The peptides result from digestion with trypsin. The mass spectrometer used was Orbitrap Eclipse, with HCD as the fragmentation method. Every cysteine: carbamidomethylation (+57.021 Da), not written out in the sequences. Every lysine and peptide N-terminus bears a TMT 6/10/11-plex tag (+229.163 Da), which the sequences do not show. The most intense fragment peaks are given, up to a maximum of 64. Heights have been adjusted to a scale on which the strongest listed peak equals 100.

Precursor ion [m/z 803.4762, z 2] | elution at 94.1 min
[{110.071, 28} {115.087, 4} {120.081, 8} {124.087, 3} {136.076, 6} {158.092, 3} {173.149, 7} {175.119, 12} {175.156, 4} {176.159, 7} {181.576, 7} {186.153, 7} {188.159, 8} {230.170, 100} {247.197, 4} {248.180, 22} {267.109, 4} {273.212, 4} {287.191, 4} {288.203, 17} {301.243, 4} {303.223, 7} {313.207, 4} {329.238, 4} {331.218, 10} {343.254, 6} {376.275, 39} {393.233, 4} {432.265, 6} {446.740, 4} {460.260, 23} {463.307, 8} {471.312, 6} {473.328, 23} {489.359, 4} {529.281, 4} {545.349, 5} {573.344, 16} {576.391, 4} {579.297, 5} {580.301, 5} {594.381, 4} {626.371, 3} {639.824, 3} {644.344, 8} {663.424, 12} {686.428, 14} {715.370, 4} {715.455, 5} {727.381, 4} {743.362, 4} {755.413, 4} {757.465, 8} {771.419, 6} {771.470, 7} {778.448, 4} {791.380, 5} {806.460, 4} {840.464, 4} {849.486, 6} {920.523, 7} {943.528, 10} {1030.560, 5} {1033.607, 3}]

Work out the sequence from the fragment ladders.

Precursor: m/z 803.4762; charge: 2+; neutral mass: 1604.938 Da.

y ladder as read from the C-terminus, with water plus a proton (19.018) as the base:
y1 376.275: +357.257 = K(+229.16)
y2 463.307: +87.032 = S
y3 576.391: +113.084 = L/I
y4 663.424: +87.033 = S
y5 778.448: +115.024 = D
y6 849.486: +71.038 = A
y7 920.523: +71.037 = A
y8 1033.607: +113.084 = L/I
Interval from the last y ion to the full peptide (MH+): 572.34 = a stretch of undetermined residues

Here is the b series, read from the N-terminus and starting from a proton (1.007):
b1 331.218: +330.211 = T with the terminal +229.16
b2 460.260: +129.042 = E
b3 573.344: +113.084 = L/I
b4 686.428: +113.084 = L/I
b5 757.465: +71.037 = A
b? 943.528: +186.063 = a gap consistent with W, or A + D, or E + G
b? 1030.560: +87.032 = S
Going from the last b ion to the whole peptide (MH+ minus water): 557.37 = a stretch of undetermined residues

TELLAADSLSK matches; calculated mass 1604.939 Da. Note that the steps do not separate L from I.

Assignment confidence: very strong, 99%
Peak labels:
230.170 cleaved tag
303.223 a1
331.218 b1
376.275 y1
432.265 a2
460.260 b2
463.307 y2
545.349 a3
573.344 b3
576.391 y3
663.424 y4
686.428 b4
757.465 b5
778.448 y5
849.486 y6
920.523 y7
943.528 b7
1030.560 b8
1033.607 y8